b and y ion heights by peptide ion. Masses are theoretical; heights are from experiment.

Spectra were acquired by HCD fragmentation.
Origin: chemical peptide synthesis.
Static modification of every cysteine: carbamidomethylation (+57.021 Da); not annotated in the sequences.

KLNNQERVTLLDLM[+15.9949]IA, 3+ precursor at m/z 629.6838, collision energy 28
[982.543,1] <b8>
[899.498,4] <b15(2+)>
[842.956,100] <b14(2+)>
[769.438,83] <b13(2+)>
[712.896,82] <b12(2+)>
[655.383,11] <b11(2+)>
[598.841,7] <b10(2+)>
[542.299,3] <b9(2+)>
[350.174,3] <y3>
[242.186,1] <b2>
[203.139,26] <y2>

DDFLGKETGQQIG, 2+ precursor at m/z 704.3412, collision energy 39
[1091.500,8] <b10>
[963.442,7] <b9>
[917.469,8] <y9>
[906.420,8] <b8>
[860.447,2] <y8>
[805.373,12] <b7>
[676.330,5] <b6>
[548.235,10] <b5>
[491.214,13] <b4>
[482.225,5] <b9(2+)>
[378.130,100] <b3>
[317.182,5] <y3>
[231.061,76] <b2>
[189.123,38] <y2>

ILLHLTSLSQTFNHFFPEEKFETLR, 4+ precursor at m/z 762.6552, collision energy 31
[1148.595,28] <y9>
[1079.024,21] <y17(2+)>
[1063.557,24] <b18(2+)>
[971.478,29] <y15(2+)>
[950.509,45] <b16(2+)>
[876.975,19] <b15(2+)>
[857.767,16] <y21(3+)>
[847.420,29] <y13(2+)>
[820.073,23] <y20(3+)>
[803.441,26] <b14(2+)>
[793.457,17] <y6>
[790.399,25] <y12(2+)>
[786.390,18] <y19(3+)>
[752.388,15] <b19(3+)>
[719.685,17] <y17(3+)>
[666.360,37] <b17(3+)>
[665.362,100] <y5>
[648.335,40] <y10(2+)>
[614.305,17] <y14(3+)>
[590.402,30] <b5>
[574.801,39] <y9(2+)>
[527.268,8] <y12(3+)>
[518.293,39] <y4>
[477.318,45] <b4>
[461.753,35] <y7(2+)>
[397.232,38] <y6(2+)>
[389.251,26] <y3>
[227.175,80] <b2>
[175.119,46] <y1>

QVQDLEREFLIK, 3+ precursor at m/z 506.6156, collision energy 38
[1162.647,7] <y9>
[1047.620,3] <y8>
[934.536,5] <y7>
[805.493,2] <y6>
[649.392,2] <y5>
[645.856,18] <y10(2+)>
[581.827,24] <y9(2+)>
[524.313,19] <y8(2+)>
[520.349,5] <y4>
[467.771,7] <y7(2+)>
[403.250,5] <y6(2+)>
[373.281,7] <y3>
[260.197,37] <y2>
[228.134,11] <b2>
[147.113,100] <y1>

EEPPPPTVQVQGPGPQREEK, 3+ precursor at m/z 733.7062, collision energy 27
[1125.565,4] <y10>
[997.506,6] <y9>
[971.013,60] <y18(2+)>
[940.485,5] <y8>
[922.487,82] <y17(2+)>
[897.960,4] <b17(2+)>
[873.960,100] <y16(2+)>
[825.434,27] <y15(2+)>
[676.849,2] <y12(2+)>
[499.257,5] <y9(2+)>
[470.746,4] <y8(2+)>
[356.145,3] <b3>
[276.155,6] <y2>
[259.092,27] <b2>
[147.113,6] <y1>

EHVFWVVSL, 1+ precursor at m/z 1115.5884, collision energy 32
[897.462,6] <b7>
[798.393,31] <b6>
[699.325,36] <b5>
[513.246,45] <b4>
[366.177,100] <b3>
[267.109,71] <b2>

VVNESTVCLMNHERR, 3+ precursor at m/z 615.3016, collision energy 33
[872.914,16] <y14(2+)>
[823.380,100] <y13(2+)>
[766.359,18] <y12(2+)>
[757.342,4] <b13(2+)>
[701.838,34] <y11(2+)>
[692.821,2] <b12(2+)>
[658.322,8] <y10(2+)>
[607.798,4] <y9(2+)>
[597.322,3] <y4>
[558.263,8] <y8(2+)>
[529.262,1] <b5>
[331.220,7] <y2>
[313.187,3] <b3>
[199.144,15] <b2>
[175.119,13] <y1>

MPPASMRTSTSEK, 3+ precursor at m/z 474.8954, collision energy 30
[1194.578,2] <y11>
[1097.526,3] <y10>
[1026.488,3] <y9>
[872.412,1] <b8>
[652.315,1] <y6>
[646.319,44] <y12(2+)>
[597.793,100] <y11(2+)>
[551.267,1] <y5>
[549.266,7] <y10(2+)>
[513.748,4] <y9(2+)>
[464.235,1] <y4>
[363.187,2] <y3>
[326.153,1] <b3>
[276.155,1] <y2>
[229.101,4] <b2>
[147.113,7] <y1>

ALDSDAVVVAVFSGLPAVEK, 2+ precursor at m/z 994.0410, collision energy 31
[1687.927,1] <y17>
[1600.895,1] <y16>
[1485.868,4] <y15>
[1414.830,7] <y14>
[1315.762,28] <y13>
[1216.694,31] <y12>
[1117.625,35] <y11>
[1046.588,21] <y10>
[1040.562,2] <b11>
[947.520,28] <y9>
[941.494,8] <b10>
[870.457,7] <b9>
[800.451,18] <y8>
[771.388,18] <b8>
[713.419,16] <y7>
[672.320,23] <b7>
[656.398,7] <y6>
[573.251,20] <b6>
[543.314,100] <y5>
[502.214,8] <b5>
[446.261,2] <y4>
[387.187,3] <b4>
[375.224,8] <y3>
[300.155,6] <b3>
[276.155,10] <y2>
[185.128,5] <b2>
[147.113,3] <y1>

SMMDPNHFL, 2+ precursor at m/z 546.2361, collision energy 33
[873.392,43] <y7>
[742.352,35] <y6>
[627.325,100] <y5>
[416.229,55] <y3>
[314.166,16] <y5(2+)>
[279.170,9] <y2>
[219.080,87] <b2>
[132.102,42] <y1>

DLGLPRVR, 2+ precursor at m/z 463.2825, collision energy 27
[751.446,3] <b7>
[697.447,4] <y6>
[652.378,2] <b6>
[640.425,1] <y5>
[527.341,10] <y4>
[430.288,1] <y3>
[405.769,100] <y7(2+)>
[399.224,2] <b4>
[349.227,5] <y6(2+)>
[320.716,1] <y5(2+)>
[286.140,13] <b3>
[274.187,1] <y2>
[264.174,3] <y4(2+)>
[229.118,4] <b2>
[175.119,7] <y1>